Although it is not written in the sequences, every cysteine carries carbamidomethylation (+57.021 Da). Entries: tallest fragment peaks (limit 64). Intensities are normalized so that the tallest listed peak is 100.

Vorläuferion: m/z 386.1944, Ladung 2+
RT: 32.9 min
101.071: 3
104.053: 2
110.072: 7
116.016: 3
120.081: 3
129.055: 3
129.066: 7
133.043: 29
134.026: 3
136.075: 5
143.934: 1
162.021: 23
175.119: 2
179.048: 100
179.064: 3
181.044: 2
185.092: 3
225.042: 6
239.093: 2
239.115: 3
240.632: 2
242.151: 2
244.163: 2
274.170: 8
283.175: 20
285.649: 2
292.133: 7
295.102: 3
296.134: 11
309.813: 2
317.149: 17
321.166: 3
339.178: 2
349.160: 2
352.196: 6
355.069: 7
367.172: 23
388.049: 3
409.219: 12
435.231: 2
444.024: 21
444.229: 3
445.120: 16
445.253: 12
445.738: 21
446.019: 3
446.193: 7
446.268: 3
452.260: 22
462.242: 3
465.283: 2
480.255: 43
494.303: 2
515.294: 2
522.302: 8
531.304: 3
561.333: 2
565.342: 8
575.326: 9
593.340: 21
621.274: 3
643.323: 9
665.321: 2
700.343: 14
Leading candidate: AGTHILC
Match probability: 95%
Other contenders: none in contention
Elemental formula: C32H54N10O10S
Mass error: -0.3 ppm
Share of listed intensity explained: 59%
Cleavages seen: 5 of 6
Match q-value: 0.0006
Protein match: Pyruvate carboxylase, mitochondrial (Pc, P52873)
Neutral mass: 770.374 Da
Termini: one end was not made by the enzyme
Residues the ladder does not order: T3-H4
Peaks accounted for:
101.071: 3 [a_2]
104.053: 2 [?]
110.072: 7 [Imm-H]
116.016: 3 [?]
120.081: 3 [?]
129.055: 3 [?]
129.066: 7 [b_2]
133.043: 29 [Imm-C(cam)]
134.026: 3 [?]
136.075: 5 [?]
143.934: 1 [?]
162.021: 23 [?]
175.119: 2 [?]
179.048: 100 [y_1]
179.064: 3 [?]
181.044: 2 [?]
185.092: 3 [?]
225.042: 6 [?]
239.093: 2 [?]
239.115: 3 [int. TH]
240.632: 2 [b_5²⁺]
242.151: 2 [?]
244.163: 2 [?]
274.170: 8 [?]
283.175: 20 [?]
285.649: 2 [?]
292.133: 7 [y_2]
295.102: 3 [?]
296.134: 11 [int. GTH]
309.813: 2 [?]
317.149: 17 [?]
321.166: 3 [?]
339.178: 2 [a_4]
349.160: 2 [b_4-H2O]
352.196: 6 [int. THI]
355.069: 7 [?]
367.172: 23 [b_4]
388.049: 3 [?]
409.219: 12 [int. GTHI]
435.231: 2 [?]
444.024: 21 [?]
444.229: 3 [?]
445.120: 16 [?]
445.253: 12 [?]
445.738: 21 [?]
446.019: 3 [?]
446.193: 7 [?]
446.268: 3 [?]
452.260: 22 [a_5]
462.242: 3 [b_5-H2O]
465.283: 2 [int. THIL]
480.255: 43 [b_5]
494.303: 2 [?]
515.294: 2 [?]
522.302: 8 [?]
531.304: 3 [?]
561.333: 2 [?]
565.342: 8 [a_6]
575.326: 9 [b_6-H2O]
593.340: 21 [b_6]
621.274: 3 [?]
643.323: 9 [y_5]
665.321: 2 [?]
700.343: 14 [y_6]

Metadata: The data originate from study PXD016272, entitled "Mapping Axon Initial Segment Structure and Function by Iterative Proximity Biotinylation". Organism(s): Rattus norvegicus. Sample details: strain: Sprague-Dawley; material: primary hippocampal neurons; extract: streptavidin pull-down of biotinylated proteins. Digest: trypsin. Acquired with HCD fragmentation.